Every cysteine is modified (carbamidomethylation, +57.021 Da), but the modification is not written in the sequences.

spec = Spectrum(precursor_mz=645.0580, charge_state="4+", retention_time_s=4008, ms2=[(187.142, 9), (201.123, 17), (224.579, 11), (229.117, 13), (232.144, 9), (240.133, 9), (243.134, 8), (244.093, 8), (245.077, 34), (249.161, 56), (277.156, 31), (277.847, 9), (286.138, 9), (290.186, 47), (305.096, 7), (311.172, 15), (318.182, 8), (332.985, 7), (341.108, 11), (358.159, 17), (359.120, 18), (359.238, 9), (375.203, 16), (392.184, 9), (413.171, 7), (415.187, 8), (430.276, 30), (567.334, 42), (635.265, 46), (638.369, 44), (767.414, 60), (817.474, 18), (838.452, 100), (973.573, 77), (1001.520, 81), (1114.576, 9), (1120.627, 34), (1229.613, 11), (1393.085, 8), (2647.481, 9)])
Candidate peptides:
1. YIENDVEADGLEDLYAEAHAAIR (90%)
Formula: C112H169N29O41; Theoretical neutral mass: 2576.2031 Da; Mass error: -0.1 ppm; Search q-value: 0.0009; Protein match: Large ribosomal subunit protein uL18 C-terminal eukaryotes domain-containing protein (SMACR_05557, A0A8S8ZYM3); Residues: 64-86; Precursor neutral mass: 2576.203 Da; Stretches of unproven order: Y1-I2, E3-D5, V6-E12, D13-L14, A21-R23
Identified fragments:
201.123 → int(VE-CO)
229.117 → int(VE)
243.134 → int(IE)
244.093 → int(EN)
245.077 → int(ED)
249.161 → a2
277.156 → b2
286.138 → int(DGL)
311.172 → y6-NH3++
341.108 → int(END-H2O)
358.159 → int(LED)
359.120 → int(END)
359.238 → y3
375.203 → y7-H2O++
430.276 → y4
567.334 → y5
635.265 → b5
638.369 → y6
767.414 → y7
838.452 → y8
1001.520 → y9
1229.613 → y11

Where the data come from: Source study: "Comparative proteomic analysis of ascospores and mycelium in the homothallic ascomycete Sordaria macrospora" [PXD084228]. The sample under study is from Sordaria macrospora. Recorded for this sample: genotype: wild type; medium: SWG medium. The protein sample was treated with trypsin for digestion. Instrument and fragmentation method: Q Exactive HF, HCD.